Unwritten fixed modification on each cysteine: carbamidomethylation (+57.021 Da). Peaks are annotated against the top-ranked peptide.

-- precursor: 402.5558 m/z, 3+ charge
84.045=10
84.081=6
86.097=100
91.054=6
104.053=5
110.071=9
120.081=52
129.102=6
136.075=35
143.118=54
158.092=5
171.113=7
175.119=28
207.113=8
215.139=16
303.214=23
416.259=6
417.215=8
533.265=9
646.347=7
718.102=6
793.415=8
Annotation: y1+ +R 175.119 | y2+ +K 303.214 | y4+ +N(deam)D 533.265 | y5+ +I 646.347 | y6+ +F 793.415 | b2+ +GL 171.113 | y1-NH3+ 158.092 | a2+ 143.118 | E-H2O immonium 84.045 | K-NH3 immonium 84.081 | L/I immonium 86.097 | F immonium 120.081
Peptide candidates:
- GLELFIN(deam)DKR (95%)
Modified residues: deamidation on N7; Chemical formula: C54H88N14O17; Theoretical neutral mass: 1204.6452 Da; Bond coverage: 6 of 9; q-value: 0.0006; Species: Streptococcus mutans

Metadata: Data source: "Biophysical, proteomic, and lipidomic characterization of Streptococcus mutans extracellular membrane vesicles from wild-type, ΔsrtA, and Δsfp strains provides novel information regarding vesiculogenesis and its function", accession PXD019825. Sample from Streptococcus mutans serotype C. Sample details: material: cytoplasmic membrane; medium: Terleckyj defined medium; genotype: srtA deletion. Cleavage enzyme: trypsin. Spectra were acquired on Q Exactive HF.